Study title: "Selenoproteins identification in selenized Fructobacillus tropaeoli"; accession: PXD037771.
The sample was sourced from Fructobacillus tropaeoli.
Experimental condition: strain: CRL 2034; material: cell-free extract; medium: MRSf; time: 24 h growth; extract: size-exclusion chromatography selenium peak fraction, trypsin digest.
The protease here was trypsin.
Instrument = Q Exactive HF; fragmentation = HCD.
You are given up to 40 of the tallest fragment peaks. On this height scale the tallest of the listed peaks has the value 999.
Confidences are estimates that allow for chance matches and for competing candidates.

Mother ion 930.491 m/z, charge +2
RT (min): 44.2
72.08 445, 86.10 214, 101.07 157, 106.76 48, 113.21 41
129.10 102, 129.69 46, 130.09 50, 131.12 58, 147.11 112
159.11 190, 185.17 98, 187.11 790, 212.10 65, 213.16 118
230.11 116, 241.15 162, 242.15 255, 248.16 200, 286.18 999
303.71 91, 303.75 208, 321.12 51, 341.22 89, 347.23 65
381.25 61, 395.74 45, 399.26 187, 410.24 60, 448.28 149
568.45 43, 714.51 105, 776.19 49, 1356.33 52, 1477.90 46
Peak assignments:
immonium V: 72.08
immonium L/I: 86.10
immonium Q: 101.07
y1-18: 129.10
y1-17: 130.09
y1: 147.11
a2: 159.11
int(VL-28): 185.17
b2: 187.11
int(QT-18): 212.10
int(VL): 213.16
int(QT): 230.11
int(LQ): 242.15
y2: 248.16
b3: 286.18
int(VLQ): 341.22
y3: 347.23
b4-18: 381.25
b4: 399.26
y4: 448.28
Candidate: SVVLQTQEVENGQTVTK [0.90]
Modified residues: none
Elemental formula: C78H134N22O30
Share of listed intensity explained: 80%
Bond coverage: 7 of 16